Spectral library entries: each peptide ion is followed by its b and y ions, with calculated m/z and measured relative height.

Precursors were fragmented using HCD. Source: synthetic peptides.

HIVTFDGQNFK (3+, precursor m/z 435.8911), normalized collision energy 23
147.113 11.4 = y1; 226.137 2.2 = b4 2+; 251.150 28.1 = b2
268.645 2.5 = y4 2+; 294.181 11.0 = y2; 297.156 7.4 = y5 2+
350.219 37.8 = b3; 354.669 13.3 = y6 2+; 357.184 4.2 = b6 2+
385.695 1.5 = b7 2+; 408.224 25.7 = y3; 428.203 6.0 = y7 2+
451.266 99.5 = b4; 536.283 12.3 = y4; 593.304 84.1 = y5
598.335 26.3 = b5; 708.331 100.0 = y6; 713.362 8.8 = b6
770.383 2.3 = b7; 855.400 5.8 = y7

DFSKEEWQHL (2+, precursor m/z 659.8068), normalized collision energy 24
263.103 18.2 = b2; 269.161 82.0 = y2; 350.135 10.5 = b3
397.219 9.9 = y3; 478.230 5.1 = b4; 485.243 17.9 = y7 2+
525.730 4.1 = b8 2+; 528.759 82.9 = y8 2+; 583.299 23.8 = y4
594.259 100.0 = b9 2+; 602.293 69.7 = y9 2+; 607.272 13.7 = b5
712.341 25.1 = y5; 736.315 20.4 = b6; 841.384 44.8 = y6
922.394 8.4 = b7; 969.479 14.9 = y7; 1050.453 35.1 = b8
1056.511 25.1 = y8

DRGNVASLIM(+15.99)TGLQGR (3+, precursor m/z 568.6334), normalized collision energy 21
175.119 1.3 = y1; 232.140 14.9 = y2; 307.156 1.9 = b6 2+
316.180 9.1 = y6 2+; 350.672 3.5 = b7 2+; 360.199 12.3 = y3
389.697 25.0 = y7 2+; 407.214 26.9 = b8 2+; 446.239 32.6 = y8 2+
463.756 39.5 = b9 2+; 473.283 14.7 = y4; 502.781 6.4 = y9 2+
530.305 51.1 = y5; 537.274 34.4 = b10 2+; 542.268 12.7 = b5
546.298 6.9 = y10 2+; 581.816 2.4 = y11 2+; 587.798 15.4 = b11 2+
613.305 13.7 = b6; 616.309 6.3 = b12 2+; 631.350 60.5 = y12 2+
631.352 60.5 = y6; 672.851 5.0 = b13 2+; 700.337 23.1 = b7
736.880 5.6 = b14 2+; 765.391 2.0 = b15 2+; 778.388 100.0 = y7
813.421 80.9 = b8; 891.472 25.4 = y8; 926.505 28.7 = b9
1073.541 7.0 = b10; 1091.588 5.9 = y10

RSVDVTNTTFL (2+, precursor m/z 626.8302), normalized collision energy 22
132.102 7.1 = y1; 279.170 100.0 = y2; 343.209 2.3 = b3
380.218 11.9 = y3; 437.225 12.5 = b8 2+; 458.236 2.7 = b4
481.266 5.2 = y4; 487.749 20.8 = b9 2+; 557.304 19.7 = b5
561.283 13.6 = b10 2+; 658.352 10.0 = b6; 696.356 5.8 = y6
772.395 13.4 = b7; 873.442 23.3 = b8; 974.490 99.3 = b9
1121.559 13.5 = b10

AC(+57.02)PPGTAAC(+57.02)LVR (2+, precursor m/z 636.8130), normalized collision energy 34
175.119 8.7 = y1; 232.075 10.1 = b2; 274.187 0.7 = y2
387.271 0.7 = y3; 426.181 0.6 = b4; 472.753 30.2 = y9 2+
521.279 100.0 = y10 2+; 547.302 3.4 = y4; 618.339 7.8 = y5
655.287 0.8 = b7; 689.376 6.9 = y6; 790.424 5.4 = y7
847.445 17.4 = y8; 944.498 37.6 = y9; 1041.551 34.4 = y10

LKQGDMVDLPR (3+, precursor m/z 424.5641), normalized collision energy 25
136.589 0.5 = y2 2+; 175.119 3.2 = y1; 193.132 0.7 = y3 2+
242.186 3.1 = b2; 250.645 1.2 = y4 2+; 271.650 3.0 = b5 2+
272.172 18.4 = y2; 300.179 3.8 = y5 2+; 337.171 3.3 = b6 2+
365.699 0.7 = y6 2+; 370.245 1.1 = b3; 385.256 25.7 = y3
386.705 1.1 = b7 2+; 427.266 0.5 = b4; 444.218 2.5 = b8 2+
500.283 100.0 = y4; 515.753 0.8 = y9 2+; 542.293 8.7 = b5
579.800 8.3 = y10 2+; 599.351 18.1 = y5; 673.334 25.6 = b6
730.392 1.4 = y6; 772.402 1.5 = b7; 845.419 0.2 = y7
887.429 3.9 = b8; 902.440 0.5 = y8; 1000.513 0.1 = b9
1030.499 0.2 = y9

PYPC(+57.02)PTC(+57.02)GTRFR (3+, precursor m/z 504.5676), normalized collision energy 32
175.119 11.8 = y1; 261.123 7.9 = b2; 322.187 1.4 = y2
449.222 1.9 = y7 2+; 497.748 37.6 = y8 2+; 577.763 18.3 = y9 2+
579.336 1.9 = y4; 626.290 100.0 = y10 2+; 636.358 2.0 = y5
707.821 8.9 = y11 2+; 796.388 1.4 = y6; 994.489 5.7 = y8

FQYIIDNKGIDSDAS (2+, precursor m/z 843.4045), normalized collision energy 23
106.050 1.0 = y1; 177.087 6.4 = y2; 276.134 100.0 = b2
292.114 3.2 = y3; 379.146 5.6 = y4; 439.198 63.2 = b3
494.173 8.0 = y5; 552.282 32.1 = b4; 567.767 0.5 = y11 2+
596.822 1.0 = b10 2+; 607.257 1.0 = y6; 654.335 3.6 = b11 2+
664.278 3.5 = y7; 665.366 13.1 = b5; 697.851 2.7 = b12 2+
705.841 4.7 = y13 2+; 755.365 29.7 = b13 2+; 769.870 2.2 = y14 2+
780.393 4.7 = b6; 790.883 16.5 = b14 2+; 792.373 3.9 = y8
894.436 2.0 = b7; 906.416 11.5 = y9; 1021.443 30.5 = y10
1079.552 2.1 = b9; 1134.527 43.0 = y11; 1192.636 13.1 = b10
1247.611 20.1 = y12; 1307.663 6.6 = b11; 1394.695 2.3 = b12
1410.675 32.1 = y13; 1509.722 2.3 = b13

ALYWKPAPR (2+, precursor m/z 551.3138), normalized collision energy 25
175.119 2.2 = y1; 185.128 14.0 = b2; 272.172 3.2 = y2
284.682 2.6 = y5 2+; 343.209 1.8 = y3; 348.192 33.1 = b3
377.722 14.7 = y6 2+; 440.262 100.0 = y4; 459.253 79.8 = y7 2+
515.795 13.6 = y8 2+; 534.271 18.3 = b4; 568.357 40.8 = y5
662.366 3.1 = b5; 754.436 38.5 = y6; 759.419 1.3 = b6
830.456 1.6 = b7; 917.499 21.8 = y7; 927.509 0.5 = b8

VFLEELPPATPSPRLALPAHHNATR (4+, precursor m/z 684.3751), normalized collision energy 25
175.119 0.7 = y1; 247.144 8.6 = b2; 360.228 2.7 = b3
489.271 2.0 = b4; 603.999 1.8 = y17 3+; 618.313 5.0 = b5
636.350 5.0 = y18 3+; 668.701 100.0 = y19 3+; 706.396 6.2 = y20 3+
731.397 6.4 = b6; 749.410 2.4 = y21 3+; 792.424 2.4 = y22 3+
819.453 2.2 = y15 2+; 820.445 1.3 = b23 3+; 905.495 2.5 = y17 2+
954.022 5.0 = y18 2+; 1002.548 6.3 = y19 2+

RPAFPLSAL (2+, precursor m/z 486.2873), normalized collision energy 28
132.102 61.7 = y1; 203.139 54.2 = y2; 236.637 0.8 = b4 2+
254.161 4.2 = b2; 285.163 42.3 = b5 2+; 290.171 13.8 = y3
325.198 4.9 = b3; 341.705 5.7 = b6 2+; 385.221 21.3 = b7 2+
403.255 1.1 = y4; 420.740 11.0 = b8 2+; 472.267 88.0 = b4
500.308 12.6 = y5; 569.319 1.5 = b5; 647.376 1.2 = y6
682.404 81.1 = b6; 769.436 100.0 = b7; 840.473 87.0 = b8

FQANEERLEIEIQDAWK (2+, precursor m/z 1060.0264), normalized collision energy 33
147.113 34.8 = y1; 276.134 33.3 = b2; 333.192 100.0 = y2
404.229 59.8 = y3; 519.256 32.4 = y4; 647.315 30.3 = y5
680.331 22.8 = b11 2+; 760.399 20.3 = y6; 875.401 10.4 = b7
889.441 22.0 = y7; 922.463 8.9 = y15 2+; 1117.527 36.0 = b9
1230.611 23.3 = b10; 1359.654 55.0 = b11; 1472.738 20.9 = b12
1715.823 23.4 = b14; 1786.861 8.2 = b15

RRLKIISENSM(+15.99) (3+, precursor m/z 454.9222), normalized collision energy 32
157.108 0.9 = b2 2+; 166.053 48.7 = y1; 213.650 0.2 = b3 2+
253.085 24.6 = y2; 277.698 2.7 = b4 2+; 313.210 0.7 = b2
334.240 3.1 = b5 2+; 367.128 0.8 = y3; 390.782 11.0 = b6 2+
426.294 1.8 = b3; 434.298 6.8 = b7 2+; 498.819 45.0 = b8 2+
554.389 0.9 = b4; 555.841 100.0 = b9 2+; 599.357 23.8 = b10 2+
667.473 0.8 = b5; 780.557 0.3 = b6; 996.631 0.3 = b8

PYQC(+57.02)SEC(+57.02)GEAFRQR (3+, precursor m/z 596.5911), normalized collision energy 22
261.123 19.9 = b2; 339.196 2.3 = y5 2+; 389.182 10.5 = b3
432.228 0.6 = y7 2+; 512.243 5.9 = y8 2+; 549.213 1.8 = b4
576.764 3.4 = y9 2+; 620.280 15.0 = y10 2+; 700.296 47.1 = y11 2+
764.325 100.0 = y12 2+; 845.857 44.1 = y13 2+